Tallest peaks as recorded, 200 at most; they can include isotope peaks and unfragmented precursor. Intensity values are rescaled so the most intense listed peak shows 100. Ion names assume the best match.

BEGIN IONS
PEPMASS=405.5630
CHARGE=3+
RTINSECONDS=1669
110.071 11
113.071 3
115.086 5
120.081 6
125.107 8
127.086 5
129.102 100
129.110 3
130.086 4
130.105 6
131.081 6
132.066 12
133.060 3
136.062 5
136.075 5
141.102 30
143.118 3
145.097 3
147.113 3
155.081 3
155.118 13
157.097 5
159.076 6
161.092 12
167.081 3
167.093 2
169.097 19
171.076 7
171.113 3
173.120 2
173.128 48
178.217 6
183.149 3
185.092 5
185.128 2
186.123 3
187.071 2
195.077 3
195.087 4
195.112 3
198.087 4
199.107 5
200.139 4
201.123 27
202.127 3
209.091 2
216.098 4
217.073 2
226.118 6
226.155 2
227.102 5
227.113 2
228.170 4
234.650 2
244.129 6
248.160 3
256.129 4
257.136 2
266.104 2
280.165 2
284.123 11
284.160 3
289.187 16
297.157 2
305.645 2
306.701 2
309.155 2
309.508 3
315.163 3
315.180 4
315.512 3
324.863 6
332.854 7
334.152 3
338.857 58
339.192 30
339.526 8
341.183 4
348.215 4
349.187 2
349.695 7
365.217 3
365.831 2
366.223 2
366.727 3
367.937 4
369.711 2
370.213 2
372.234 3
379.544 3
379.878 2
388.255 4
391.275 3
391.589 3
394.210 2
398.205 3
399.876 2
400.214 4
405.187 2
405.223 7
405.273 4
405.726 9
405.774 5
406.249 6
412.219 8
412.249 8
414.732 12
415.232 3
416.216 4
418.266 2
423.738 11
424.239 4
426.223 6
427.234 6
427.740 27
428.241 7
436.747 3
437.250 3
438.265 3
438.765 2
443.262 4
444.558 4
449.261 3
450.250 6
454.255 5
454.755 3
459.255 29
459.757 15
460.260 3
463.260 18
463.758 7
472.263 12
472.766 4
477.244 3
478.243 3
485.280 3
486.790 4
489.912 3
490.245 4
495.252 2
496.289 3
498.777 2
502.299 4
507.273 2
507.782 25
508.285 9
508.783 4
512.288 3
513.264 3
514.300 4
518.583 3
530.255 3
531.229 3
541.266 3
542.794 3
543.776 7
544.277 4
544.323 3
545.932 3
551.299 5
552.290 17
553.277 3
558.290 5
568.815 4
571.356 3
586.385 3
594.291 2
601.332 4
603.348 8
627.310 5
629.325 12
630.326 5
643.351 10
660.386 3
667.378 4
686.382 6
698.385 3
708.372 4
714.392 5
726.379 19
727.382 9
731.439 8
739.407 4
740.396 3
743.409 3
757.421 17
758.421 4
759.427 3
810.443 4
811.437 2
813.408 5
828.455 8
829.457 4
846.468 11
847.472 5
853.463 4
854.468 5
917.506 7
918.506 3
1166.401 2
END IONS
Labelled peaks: y3++ at 145.097, y2 at 161.092, a2 at 173.128, b2 at 201.123, b2 iso1 at 202.127, SPA internal at 256.129, b3-H2O at 280.165, PAD internal at 284.123, y3 at 289.187, y10+++ at 338.857, y10+++ iso1 at 339.192, y10+++ iso2 at 339.526, y4 at 388.255, PADK internal at 412.219, y8-H2O++ at 414.732, y8-H2O++ iso1 at 415.232, ADKT internal at 416.216, y8++ at 423.738, y8++ iso1 at 424.239, KTNV internal at 443.262, y9-H2O++ at 450.250, y9++ at 459.255, y9++ iso1 at 459.757, y9++ iso2 at 460.260, y10-H2O++ at 498.777, y5 at 502.299, y10++ at 507.782, y10++ iso1 at 508.285, y10++ iso2 at 508.783, PADKT internal at 513.264, y11++ at 551.299, y6 at 603.348, PADKTN internal at 627.310, y7 at 731.439, y8-H2O at 828.455, y8-H2O iso1 at 829.457, y8 at 846.468, y8 iso1 at 847.472, y9 at 917.506, y9 iso1 at 918.506
Shortlist:
1. LSPADKTNVKAA	firm, 99%
Modified residues: none
Chemical formula: C52H91N15O18
Theoretical neutral mass: 1213.6667 Da
Intensity explained: 34%
Bond coverage: 10 of 11
Organism: Homo sapiens
Order not shown by the fragments: none

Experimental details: The origin of the sample is Homo sapiens. Experimental condition: extract: HLA-I bound peptides (immunoprecipitation). Protease digestion: not performed. Spectra were acquired by HCD fragmentation; the instrument was Orbitrap Fusion Lumos.